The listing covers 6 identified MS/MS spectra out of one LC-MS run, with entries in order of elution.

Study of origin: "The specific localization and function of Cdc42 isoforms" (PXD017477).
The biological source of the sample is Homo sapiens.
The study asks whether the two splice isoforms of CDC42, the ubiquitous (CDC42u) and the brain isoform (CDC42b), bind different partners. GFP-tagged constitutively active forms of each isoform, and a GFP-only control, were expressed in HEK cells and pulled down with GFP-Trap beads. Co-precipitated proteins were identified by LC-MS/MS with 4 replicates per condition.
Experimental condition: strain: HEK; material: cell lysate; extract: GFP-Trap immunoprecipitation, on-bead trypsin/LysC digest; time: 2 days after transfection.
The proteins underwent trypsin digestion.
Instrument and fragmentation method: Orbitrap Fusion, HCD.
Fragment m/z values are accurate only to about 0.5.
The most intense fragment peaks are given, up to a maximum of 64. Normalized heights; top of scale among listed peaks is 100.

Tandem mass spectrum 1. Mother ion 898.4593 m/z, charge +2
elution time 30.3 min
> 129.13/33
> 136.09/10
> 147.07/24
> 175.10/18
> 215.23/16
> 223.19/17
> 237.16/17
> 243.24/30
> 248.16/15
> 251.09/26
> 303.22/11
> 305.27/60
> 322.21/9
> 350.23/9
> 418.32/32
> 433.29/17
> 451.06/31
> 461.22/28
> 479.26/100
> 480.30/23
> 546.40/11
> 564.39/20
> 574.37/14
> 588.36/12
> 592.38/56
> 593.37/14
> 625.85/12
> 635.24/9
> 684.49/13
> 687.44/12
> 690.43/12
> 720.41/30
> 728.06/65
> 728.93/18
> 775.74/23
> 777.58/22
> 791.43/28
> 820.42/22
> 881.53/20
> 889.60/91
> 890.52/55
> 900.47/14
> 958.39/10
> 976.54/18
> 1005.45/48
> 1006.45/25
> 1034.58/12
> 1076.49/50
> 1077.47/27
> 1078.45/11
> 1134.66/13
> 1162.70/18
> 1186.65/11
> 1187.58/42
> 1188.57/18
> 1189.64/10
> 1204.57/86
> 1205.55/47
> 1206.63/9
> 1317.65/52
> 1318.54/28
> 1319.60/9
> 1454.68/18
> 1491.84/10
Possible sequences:
#1 EIVHIQAGQCGNQIGTK [fairly confident]
Protein match: Tubulin beta-6 chain (TUBB6, Q9BUF5)
Measured neutral mass: 1794.904 Da
Fragment assignments: 129.13 -> y1-H2O | 147.07 -> y1 | 215.23 -> a2 | 243.24 -> b2 | 248.16 -> y2 | 305.27 -> y3 | 418.32 -> y4 | 461.22 -> b4-H2O | 479.26 -> b4 | 480.30 -> b4 13C | 546.40 -> y5 | 564.39 -> a5 | 574.37 -> b5-H2O | 592.38 -> b5 | 593.37 -> b5 13C | 625.85 -> b12²⁺ | 720.41 -> b6 | 728.06 -> y14²⁺ | 777.58 -> y15²⁺ | 791.43 -> b7 | 820.42 -> y8 | 889.60 -> precursor-H2O²⁺ | 976.54 -> b9 | 1005.45 -> y10 | 1006.45 -> y10 13C | 1076.49 -> y11 | 1077.47 -> y11 13C | 1187.58 -> y12-NH3 | 1188.57 -> y12-NH3 13C | 1204.57 -> y12 | 1205.55 -> y12 13C | 1317.65 -> y13 | 1318.54 -> y13 13C | 1454.68 -> y14 | 1491.84 -> b14

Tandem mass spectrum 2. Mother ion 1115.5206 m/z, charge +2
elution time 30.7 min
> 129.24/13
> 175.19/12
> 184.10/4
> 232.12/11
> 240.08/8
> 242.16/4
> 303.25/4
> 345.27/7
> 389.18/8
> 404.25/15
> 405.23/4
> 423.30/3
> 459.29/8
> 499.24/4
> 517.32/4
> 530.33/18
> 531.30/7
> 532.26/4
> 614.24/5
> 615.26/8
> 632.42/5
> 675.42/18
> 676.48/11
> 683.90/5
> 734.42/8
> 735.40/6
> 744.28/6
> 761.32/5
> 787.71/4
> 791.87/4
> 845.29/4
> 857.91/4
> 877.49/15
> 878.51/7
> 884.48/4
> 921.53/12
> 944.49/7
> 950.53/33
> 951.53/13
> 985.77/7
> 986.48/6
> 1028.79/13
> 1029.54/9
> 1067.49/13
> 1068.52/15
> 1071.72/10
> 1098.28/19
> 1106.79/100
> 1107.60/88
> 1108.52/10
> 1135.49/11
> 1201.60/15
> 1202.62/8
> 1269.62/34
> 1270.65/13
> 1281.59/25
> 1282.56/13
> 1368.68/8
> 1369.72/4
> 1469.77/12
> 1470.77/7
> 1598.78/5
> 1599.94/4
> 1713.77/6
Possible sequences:
#1 QMEKDETVSDCSPHIANIGR [fairly confident]
Protein match: F-actin-capping protein subunit beta (CAPZB, P47756)
Measured neutral mass: 2229.027 Da
Fragment assignments: 175.19 -> y1 | 232.12 -> y2 or a2 | 242.16 -> b2-H2O | 345.27 -> y3 | 389.18 -> b3 | 459.29 -> y4 | 499.24 -> b4-H2O | 517.32 -> b4 | 530.33 -> y5 | 531.30 -> y5 13C | 614.24 -> b5-H2O | 615.26 -> b5-NH3 | 632.42 -> b5 | 744.28 -> b6-NH3 | 761.32 -> b6 | 845.29 -> b7-NH3 | 877.49 -> y8 | 878.51 -> y8 13C | 921.53 -> y17²⁺ | 944.49 -> b8-NH3 | 1067.49 -> y10 | 1106.79 -> precursor-H2O²⁺ | 1135.49 -> a10 | 1269.62 -> y12 | 1270.65 -> y12 13C | 1368.68 -> y13 | 1369.72 -> y13 13C | 1469.77 -> y14 | 1470.77 -> y14 13C | 1598.78 -> y15 | 1599.94 -> y15 13C | 1713.77 -> y16

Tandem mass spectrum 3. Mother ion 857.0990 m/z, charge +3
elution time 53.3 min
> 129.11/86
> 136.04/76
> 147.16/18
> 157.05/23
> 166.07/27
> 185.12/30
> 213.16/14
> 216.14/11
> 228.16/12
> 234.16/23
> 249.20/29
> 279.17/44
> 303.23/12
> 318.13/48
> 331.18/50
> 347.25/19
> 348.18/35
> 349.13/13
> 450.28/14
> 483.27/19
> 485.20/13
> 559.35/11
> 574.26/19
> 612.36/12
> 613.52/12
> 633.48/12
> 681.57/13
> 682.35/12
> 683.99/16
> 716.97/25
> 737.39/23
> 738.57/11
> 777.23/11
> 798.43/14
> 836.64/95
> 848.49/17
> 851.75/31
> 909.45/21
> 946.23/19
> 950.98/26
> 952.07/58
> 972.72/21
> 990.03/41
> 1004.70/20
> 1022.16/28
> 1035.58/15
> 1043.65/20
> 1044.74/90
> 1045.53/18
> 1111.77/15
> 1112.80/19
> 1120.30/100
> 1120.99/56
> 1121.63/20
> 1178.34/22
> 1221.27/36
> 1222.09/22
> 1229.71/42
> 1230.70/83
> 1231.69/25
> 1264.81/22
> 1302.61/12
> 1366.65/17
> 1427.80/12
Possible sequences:
#1 KSDPVVSYRETVSEESNVLCLSK [fairly confident]
Protein match: Elongation factor 2 (EEF2, P13639)
Measured neutral mass: 2568.275 Da
Fragment assignments: 129.11 -> y1-H2O | 136.04 -> Imm-Y | 147.16 -> y1 | 166.07 -> b3²⁺ | 216.14 -> b2 | 234.16 -> y2 | 303.23 -> a3 | 331.18 -> b3 | 347.25 -> y3 | 450.28 -> y4 | 681.57 -> b12²⁺ | 848.49 -> a8 | 972.72 -> y17²⁺ | 1022.16 -> y18²⁺ | 1120.30 -> y20²⁺ | 1121.63 -> y10 | 1221.27 -> y22²⁺

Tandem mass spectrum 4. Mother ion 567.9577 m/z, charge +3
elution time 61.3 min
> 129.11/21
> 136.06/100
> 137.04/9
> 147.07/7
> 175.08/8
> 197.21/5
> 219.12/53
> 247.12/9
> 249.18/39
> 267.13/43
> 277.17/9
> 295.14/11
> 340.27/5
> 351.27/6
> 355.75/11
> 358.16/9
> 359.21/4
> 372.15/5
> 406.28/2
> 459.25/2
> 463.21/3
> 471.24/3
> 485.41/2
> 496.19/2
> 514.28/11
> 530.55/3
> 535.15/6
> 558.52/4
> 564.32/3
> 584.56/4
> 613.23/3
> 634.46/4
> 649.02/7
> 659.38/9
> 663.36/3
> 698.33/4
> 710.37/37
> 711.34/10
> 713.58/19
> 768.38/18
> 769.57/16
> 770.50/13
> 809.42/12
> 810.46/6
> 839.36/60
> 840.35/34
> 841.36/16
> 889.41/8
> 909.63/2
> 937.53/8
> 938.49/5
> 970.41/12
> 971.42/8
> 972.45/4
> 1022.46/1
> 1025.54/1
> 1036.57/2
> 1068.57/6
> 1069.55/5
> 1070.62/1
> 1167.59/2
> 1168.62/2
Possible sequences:
#1 YLEEVMKVPVYCTK [fairly confident]
Protein match: Phosphoacetylglucosamine mutase (PGM3, O95394)
Measured neutral mass: 1700.851 Da
Fragment assignments: 129.11 -> y1-H2O | 136.06 -> Imm-Y | 147.07 -> y1 | 249.18 -> a2 | 277.17 -> b2 | 351.27 -> y3 | 355.75 -> y6²⁺ | 406.28 -> b3 | 496.19 -> y4-H2O | 514.28 -> y4 | 584.56 -> y10²⁺ | 613.23 -> y5 | 634.46 -> b5 | 649.02 -> y11²⁺ | 710.37 -> y6 | 711.34 -> y6 13C | 713.58 -> y12²⁺ | 809.42 -> y7 | 810.46 -> y7 13C | 937.53 -> y8 | 938.49 -> y8 13C | 1068.57 -> y9 | 1069.55 -> y9 13C | 1167.59 -> y10

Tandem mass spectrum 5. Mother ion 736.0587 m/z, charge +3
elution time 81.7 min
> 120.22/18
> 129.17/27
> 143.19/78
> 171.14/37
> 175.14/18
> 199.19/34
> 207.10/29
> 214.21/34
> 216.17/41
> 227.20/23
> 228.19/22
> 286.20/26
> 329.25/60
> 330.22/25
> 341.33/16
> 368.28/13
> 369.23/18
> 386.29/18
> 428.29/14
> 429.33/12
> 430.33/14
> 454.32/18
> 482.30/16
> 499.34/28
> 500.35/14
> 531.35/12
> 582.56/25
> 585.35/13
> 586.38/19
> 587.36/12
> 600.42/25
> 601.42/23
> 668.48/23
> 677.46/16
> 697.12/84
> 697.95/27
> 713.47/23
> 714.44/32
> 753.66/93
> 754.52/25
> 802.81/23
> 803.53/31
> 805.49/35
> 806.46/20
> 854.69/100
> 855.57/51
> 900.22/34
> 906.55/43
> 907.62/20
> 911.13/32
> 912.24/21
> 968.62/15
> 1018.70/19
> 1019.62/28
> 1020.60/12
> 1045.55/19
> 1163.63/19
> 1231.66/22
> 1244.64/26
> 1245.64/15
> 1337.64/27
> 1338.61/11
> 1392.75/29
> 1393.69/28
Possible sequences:
#1 GITNLCVIGGDGSLTGANLFRK [fairly confident]
Protein match: ATP-dependent 6-phosphofructokinase, platelet type (PFKP, Q01813)
Measured neutral mass: 2205.154 Da
Fragment assignments: 120.22 -> Imm-F | 129.17 -> y1-H2O | 143.19 -> a2 | 171.14 -> b2 | 286.20 -> y2-NH3 | 368.28 -> b4-H2O | 369.23 -> b4-NH3 | 386.29 -> b4 | 482.30 -> b5-NH3 | 499.34 -> b5 | 582.56 -> y11²⁺ | 585.35 -> b13-H2O²⁺ or b6-NH3 | 668.48 -> y13²⁺ | 677.46 -> y5 | 697.12 -> y14²⁺ | 753.66 -> y15²⁺ | 805.49 -> y7 | 806.46 -> y7 13C | 854.69 -> y17²⁺ | 906.55 -> y8 | 907.62 -> y8 13C | 911.13 -> y18²⁺ | 1018.70 -> y20²⁺ | 1019.62 -> y9 | 1020.60 -> y9 13C | 1163.63 -> y11 | 1392.75 -> y14 | 1393.69 -> y14 13C

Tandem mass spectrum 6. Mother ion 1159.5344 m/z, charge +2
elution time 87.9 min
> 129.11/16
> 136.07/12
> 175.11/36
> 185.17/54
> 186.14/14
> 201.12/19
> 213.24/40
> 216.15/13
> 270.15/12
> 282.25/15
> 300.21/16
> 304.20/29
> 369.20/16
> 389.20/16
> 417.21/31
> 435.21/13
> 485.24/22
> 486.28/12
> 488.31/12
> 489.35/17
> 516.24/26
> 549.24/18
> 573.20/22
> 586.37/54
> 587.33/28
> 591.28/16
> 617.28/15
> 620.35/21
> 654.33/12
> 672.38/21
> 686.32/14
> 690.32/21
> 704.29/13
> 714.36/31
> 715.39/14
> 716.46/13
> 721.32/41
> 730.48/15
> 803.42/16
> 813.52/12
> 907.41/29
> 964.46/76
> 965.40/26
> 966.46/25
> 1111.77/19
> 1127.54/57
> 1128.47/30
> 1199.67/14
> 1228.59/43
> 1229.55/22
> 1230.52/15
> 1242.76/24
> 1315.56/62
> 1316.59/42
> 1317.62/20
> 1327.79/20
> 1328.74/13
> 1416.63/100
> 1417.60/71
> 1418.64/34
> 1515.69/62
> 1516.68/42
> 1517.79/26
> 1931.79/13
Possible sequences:
#1 LVSSPCCIVTSTYGWTANMER [fairly confident]
Protein match: Heat shock protein HSP 90-beta (HSP90AB1, P08238)
Measured neutral mass: 2317.054 Da
Fragment assignments: 136.07 -> Imm-Y | 175.11 -> y1 | 185.17 -> a2 | 213.24 -> b2 | 282.25 -> b3-H2O | 300.21 -> b3 | 304.20 -> y2 | 369.20 -> b4-H2O | 417.21 -> y3-H2O | 435.21 -> y3 | 549.24 -> y4 | 587.33 -> b6 | 620.35 -> y5 | 672.38 -> b7-H2O | 690.32 -> b7 | 704.29 -> y6-NH3 | 721.32 -> y6 | 803.42 -> b8 | 907.41 -> y7 | 964.46 -> y8 | 965.40 -> y8 13C | 1127.54 -> y9 | 1128.47 -> y9 13C | 1228.59 -> y10 | 1229.55 -> y10 13C | 1315.56 -> y11 | 1316.59 -> y11 13C | 1416.63 -> y12 | 1417.60 -> y12 13C | 1515.69 -> y13 | 1516.68 -> y13 13C | 1931.79 -> y17